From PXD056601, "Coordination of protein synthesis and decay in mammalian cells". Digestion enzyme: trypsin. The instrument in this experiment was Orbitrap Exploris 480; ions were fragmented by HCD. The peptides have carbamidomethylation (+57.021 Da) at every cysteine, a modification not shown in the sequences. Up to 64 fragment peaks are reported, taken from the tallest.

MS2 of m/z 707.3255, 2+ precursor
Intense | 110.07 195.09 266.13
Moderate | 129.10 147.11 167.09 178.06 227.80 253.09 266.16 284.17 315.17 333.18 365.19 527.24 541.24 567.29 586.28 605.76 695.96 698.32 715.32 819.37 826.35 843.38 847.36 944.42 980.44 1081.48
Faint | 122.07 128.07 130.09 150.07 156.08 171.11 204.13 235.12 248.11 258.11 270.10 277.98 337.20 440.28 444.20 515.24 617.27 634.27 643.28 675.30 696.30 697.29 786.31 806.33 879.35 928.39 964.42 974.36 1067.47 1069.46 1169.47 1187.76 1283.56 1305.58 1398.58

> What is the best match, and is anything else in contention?
MREAETEPHEGK
Confidence: 99%
Competing matches: n/a

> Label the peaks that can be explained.
110.07 is imm. H, 129.10 is y1-H2O, 130.09 is y1-NH3, 147.11 is y1, 204.13 is y2, 315.17 is y3-H2O, 333.18 is y3, 541.24 is b9^2, 567.29 is y5, 605.76 is b10^2, 617.27 is b5, 634.27 is b11^2, 698.32 is parent-H2O^2, 819.37 is a7, 847.36 is b7, 944.42 is b8, 980.44 is y9-NH3, 1081.48 is b9

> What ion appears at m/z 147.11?
m/z 147.11 is assigned as y1, that is, the last residue (K), charge 1+.

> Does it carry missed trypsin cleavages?
Missed cleavage count: 1; located after R2.

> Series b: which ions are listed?
b5, b7, b8, b9, b10 and b11.

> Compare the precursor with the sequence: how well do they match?
The calculated m/z is 707.3250, so the error is +0.7 ppm.